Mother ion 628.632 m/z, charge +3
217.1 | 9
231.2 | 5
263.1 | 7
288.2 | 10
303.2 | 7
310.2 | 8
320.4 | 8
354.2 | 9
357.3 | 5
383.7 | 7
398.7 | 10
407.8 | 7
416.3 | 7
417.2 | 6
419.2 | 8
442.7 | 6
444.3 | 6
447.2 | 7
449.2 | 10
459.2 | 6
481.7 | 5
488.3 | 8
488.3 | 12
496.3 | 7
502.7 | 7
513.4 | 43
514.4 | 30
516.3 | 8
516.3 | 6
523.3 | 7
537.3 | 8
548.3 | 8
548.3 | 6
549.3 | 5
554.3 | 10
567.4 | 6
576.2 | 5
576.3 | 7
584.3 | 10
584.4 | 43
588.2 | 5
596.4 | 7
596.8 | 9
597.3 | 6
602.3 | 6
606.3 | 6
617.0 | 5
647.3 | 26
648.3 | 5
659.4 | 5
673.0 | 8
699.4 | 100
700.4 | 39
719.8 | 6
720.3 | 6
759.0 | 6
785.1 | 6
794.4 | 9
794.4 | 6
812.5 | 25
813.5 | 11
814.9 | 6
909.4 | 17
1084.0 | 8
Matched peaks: 231.2: b(2), 303.2: y(2), 416.3: y(3), 419.2: a(4), 447.2: b(4), 488.3: y(8)++, 496.3: y(4)-NH3, 513.4: y(4), 548.3: a(5), 567.4: y(5)-NH3, 576.3: b(5), 584.4: y(5), 647.3: b(6), 648.3: b(6) iso1, 699.4: y(6), 700.4: y(6) iso1, 794.4: b(7), 812.5: y(7), 813.5: y(7) iso1, 909.4: b(8)
Peptide call: VMESEAFDYLDAPIQR
Assignment confidence: confident, 99%
PTMs: none; Formula: C83H126N20O28S; Calculated monoisotopic mass: 1882.8771 Da; Intensity explained: 54%; Protein: Pyruvate dehydrogenase E1 component subunit beta, mitochondrial (PDB1, P32473); Peptide ends: one end was not made by the enzyme

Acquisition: The sample was sourced from Saccharomyces cerevisiae. Digested with trypsin. Fragment m/z values are accurate only to about 0.5.